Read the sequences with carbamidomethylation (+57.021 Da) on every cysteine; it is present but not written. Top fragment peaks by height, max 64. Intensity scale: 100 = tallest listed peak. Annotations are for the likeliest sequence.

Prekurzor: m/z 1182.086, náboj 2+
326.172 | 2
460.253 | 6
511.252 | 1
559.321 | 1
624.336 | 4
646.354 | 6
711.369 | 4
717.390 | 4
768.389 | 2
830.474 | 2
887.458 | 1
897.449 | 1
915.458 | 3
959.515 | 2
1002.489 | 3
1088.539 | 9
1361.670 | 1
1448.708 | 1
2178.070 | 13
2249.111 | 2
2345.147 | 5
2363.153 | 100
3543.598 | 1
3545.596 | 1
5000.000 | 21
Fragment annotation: {"2363.153": "prec", "2178.070": "y20", "460.253": "y4", "646.354": "y6", "624.336": "b7", "717.390": "y7", "711.369": "b8", "915.458": "b10", "1002.489": "b11", "830.474": "y8", "768.389": "b9", "326.172": "internal PLD", "2249.111": "y21", "959.515": "y9", "511.252": "b6", "1448.708": "y13", "559.321": "y5", "897.449": "b10-H2O", "1361.670": "y12", "887.458": "a10"}
Candidates, best first:
  GGAPLDLSGFSSWEELASVGLDR [99%]
Elemental formula: C104H159N27O36 | Monoisotopic mass: 2362.1441 Da | Measured neutral mass: 2362.157 Da | Order not shown by the fragments: P4-D6, S12-E14, G20-R23

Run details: The sample is from Adineta vaga. Conditions of this sample: material: whole animal soluble protein extract. The digesting enzyme was trypsin. Measured on timsTOF Pro.